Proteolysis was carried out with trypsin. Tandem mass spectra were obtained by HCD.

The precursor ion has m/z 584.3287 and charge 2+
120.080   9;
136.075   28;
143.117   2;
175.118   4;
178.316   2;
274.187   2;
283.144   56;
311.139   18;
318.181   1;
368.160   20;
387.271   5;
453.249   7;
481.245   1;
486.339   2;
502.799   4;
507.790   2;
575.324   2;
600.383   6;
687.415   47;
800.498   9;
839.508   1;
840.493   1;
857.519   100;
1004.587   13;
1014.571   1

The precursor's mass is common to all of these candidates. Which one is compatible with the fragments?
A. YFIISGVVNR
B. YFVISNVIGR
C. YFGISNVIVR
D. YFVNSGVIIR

Choose C, YFGISNVIVR. The matched b and y ions number 5 for A, 5 for B, 13 for C and 5 for D.

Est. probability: 0.99
Assigned peaks: 175.12: y1, 274.19: y2, 387.27: y3, 486.34: y4, 600.38: y5, 687.42: y6, 800.50: y7, 857.52: y8, 1004.59: y9, 502.80: y9²⁺, 311.14: b2, 368.16: b3, 481.25: b4, 839.51: y8-H2O, 840.49: y8-NH3, 283.14: a2, 453.25: a4, 575.32: parent-H2O²⁺, 318.18: internal FGI, 120.08: immonium F, 136.08: immonium Y